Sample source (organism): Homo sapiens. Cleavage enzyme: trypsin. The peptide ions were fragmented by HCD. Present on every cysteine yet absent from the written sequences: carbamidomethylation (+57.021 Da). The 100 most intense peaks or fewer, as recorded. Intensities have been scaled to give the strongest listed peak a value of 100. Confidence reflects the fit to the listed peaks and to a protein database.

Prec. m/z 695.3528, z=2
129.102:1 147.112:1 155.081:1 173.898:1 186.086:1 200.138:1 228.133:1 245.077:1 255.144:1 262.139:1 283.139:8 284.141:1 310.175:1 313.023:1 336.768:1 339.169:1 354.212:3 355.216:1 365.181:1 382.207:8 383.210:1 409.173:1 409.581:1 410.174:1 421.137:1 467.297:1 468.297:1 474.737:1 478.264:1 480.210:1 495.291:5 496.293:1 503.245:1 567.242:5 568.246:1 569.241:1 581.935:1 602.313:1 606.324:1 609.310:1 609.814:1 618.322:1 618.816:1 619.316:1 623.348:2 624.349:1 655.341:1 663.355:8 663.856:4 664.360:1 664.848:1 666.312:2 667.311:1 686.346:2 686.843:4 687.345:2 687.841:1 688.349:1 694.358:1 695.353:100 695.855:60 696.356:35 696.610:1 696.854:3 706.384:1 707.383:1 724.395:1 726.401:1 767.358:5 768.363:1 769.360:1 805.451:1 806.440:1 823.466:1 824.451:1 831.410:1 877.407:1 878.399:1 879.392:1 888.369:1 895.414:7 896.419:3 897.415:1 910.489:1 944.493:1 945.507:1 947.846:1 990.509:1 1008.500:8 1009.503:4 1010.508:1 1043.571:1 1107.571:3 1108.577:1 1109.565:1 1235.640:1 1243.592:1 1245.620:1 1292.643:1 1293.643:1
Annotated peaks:
mz,ion
129.102,y1-H2O
147.112,y1
155.081,b2
186.086,internal GQ
200.138,internal QV-CO
228.133,internal QV
255.144,a3
262.139,y2
283.139,b3
284.141,b3 isotope
354.212,a4
355.216,a4 isotope
365.181,b4-NH3
382.207,b4
383.210,b4 isotope
409.173,y3
410.174,y3 isotope
421.137,internal SAM[Oxidation]D
467.297,a5
468.297,a5 isotope
478.264,b5-NH3
480.210,y4
495.291,b5
496.293,b5 isotope
503.245,y5-CH4SO
567.242,y5
568.246,y5 isotope
602.313,y6-CH4SO
606.324,b6-NH3
609.310,y11-H2O++
609.814,y11-H2O++ isotope
618.322,y11++
623.348,b6
624.349,b6 isotope
663.355,precursor-CH4SO++
663.856,precursor-CH4SO++ isotope
664.360,precursor-CH4SO++ 2nd isotope
666.312,y6
667.311,y6 isotope
686.346,precursor-H2O++
686.843,precursor-NH3++
687.345,precursor-NH3++ isotope
687.841,precursor-NH3++ 2nd isotope
695.353,precursor++
695.855,precursor++ isotope
696.356,precursor++ 2nd isotope
696.854,precursor++ 3rd isotope
706.384,b7-H2O
707.383,b7-H2O isotope
724.395,b7
767.358,y7
768.363,y7 isotope
769.360,y7 2nd isotope
805.451,b8-H2O
806.440,b8-NH3
823.466,b8
877.407,y8-H2O
895.414,y8
896.419,y8 isotope
897.415,y8 2nd isotope
910.489,b9
1008.500,y9
1009.503,y9 isotope
1010.508,y9 2nd isotope
1043.571,y10-CH4SO
1107.571,y10
1108.577,y10 isotope
1243.592,b12
1292.643,y12
1293.643,y12 isotope
Interpretation: PGQVIQTVSAM[Oxidation]DK
Confidence: 99%
Other contenders: none
Modifications: oxidation on M11
Calculated monoisotopic mass: 1388.6970 Da
Precursor mass error: -4.3 ppm
Intensity explained: 97%
Source protein: Cadherin-8 (CDH8, P55286)
Location: 510-522
Taxon: Homo sapiens
Precursor neutral mass: 1388.691 Da
Stretches of unproven order: none